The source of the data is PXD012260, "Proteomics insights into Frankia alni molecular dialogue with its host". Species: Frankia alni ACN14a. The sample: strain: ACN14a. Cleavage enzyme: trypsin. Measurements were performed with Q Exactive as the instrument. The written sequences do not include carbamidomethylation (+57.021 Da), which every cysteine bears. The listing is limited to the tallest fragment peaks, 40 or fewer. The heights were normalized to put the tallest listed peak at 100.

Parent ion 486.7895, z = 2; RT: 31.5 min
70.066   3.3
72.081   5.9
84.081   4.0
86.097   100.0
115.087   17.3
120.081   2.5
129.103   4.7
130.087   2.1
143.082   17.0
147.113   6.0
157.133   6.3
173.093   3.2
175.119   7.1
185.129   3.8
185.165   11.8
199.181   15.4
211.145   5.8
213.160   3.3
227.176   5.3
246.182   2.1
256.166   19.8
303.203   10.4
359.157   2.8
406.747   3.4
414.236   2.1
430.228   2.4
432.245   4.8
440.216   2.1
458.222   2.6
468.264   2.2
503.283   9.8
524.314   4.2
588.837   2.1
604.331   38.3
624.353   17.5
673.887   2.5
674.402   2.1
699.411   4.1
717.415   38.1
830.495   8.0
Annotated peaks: 147.113 is y1, 246.182 is y2, 303.203 is y3, 432.245 is y4, 503.283 is y5, 604.331 is y6, 717.415 is y7, 830.495 is y8, 143.082 is b2, 256.166 is b3, 129.103 is y1-H2O, 130.087 is y1-NH3, 414.236 is y4-H2O, 699.411 is y7-H2O, 406.747 is y8-H2O++, 115.087 is a2, 157.133 is int AI-CO, 173.093 is int TA, 185.129 is int AI, 199.181 is int IL-CO, 227.176 is int IL, 359.157 is int TAEG, 72.081 is immonium V, 84.081 is immonium K-NH3, 86.097 is immonium L/I
Call: AAILTAEGVK, secure, 99%
Theoretical neutral mass: 971.5651 Da | Mass error: -0.7 ppm | Bond coverage: 8 of 9 | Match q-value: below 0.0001 | Protein's organism: Frankia alni | Precursor neutral mass: 971.564 Da | Residues the ladder does not order: none